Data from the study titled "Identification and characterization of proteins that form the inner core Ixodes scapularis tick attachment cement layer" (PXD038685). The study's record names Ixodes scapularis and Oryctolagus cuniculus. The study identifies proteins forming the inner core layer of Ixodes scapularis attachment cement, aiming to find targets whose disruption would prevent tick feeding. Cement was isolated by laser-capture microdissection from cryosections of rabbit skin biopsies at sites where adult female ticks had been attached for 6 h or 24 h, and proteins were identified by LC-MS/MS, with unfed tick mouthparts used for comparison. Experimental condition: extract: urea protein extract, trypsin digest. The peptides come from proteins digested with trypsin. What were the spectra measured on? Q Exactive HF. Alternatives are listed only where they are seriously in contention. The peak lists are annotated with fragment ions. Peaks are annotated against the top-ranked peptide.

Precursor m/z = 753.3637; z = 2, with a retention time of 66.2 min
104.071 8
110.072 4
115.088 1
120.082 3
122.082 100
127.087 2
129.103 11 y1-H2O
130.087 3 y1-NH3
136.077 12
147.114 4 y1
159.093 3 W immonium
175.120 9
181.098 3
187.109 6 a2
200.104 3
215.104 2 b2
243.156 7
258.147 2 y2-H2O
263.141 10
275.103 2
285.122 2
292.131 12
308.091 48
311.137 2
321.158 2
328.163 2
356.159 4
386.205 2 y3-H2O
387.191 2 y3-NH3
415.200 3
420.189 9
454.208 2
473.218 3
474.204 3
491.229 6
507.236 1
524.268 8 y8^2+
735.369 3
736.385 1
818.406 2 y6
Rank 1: DVDETKDWIQEK - fairly confident
Molecular formula: C65H100N16O25
Calculated mass: 1504.7046 Da
Precursor mass error: +5.5 ppm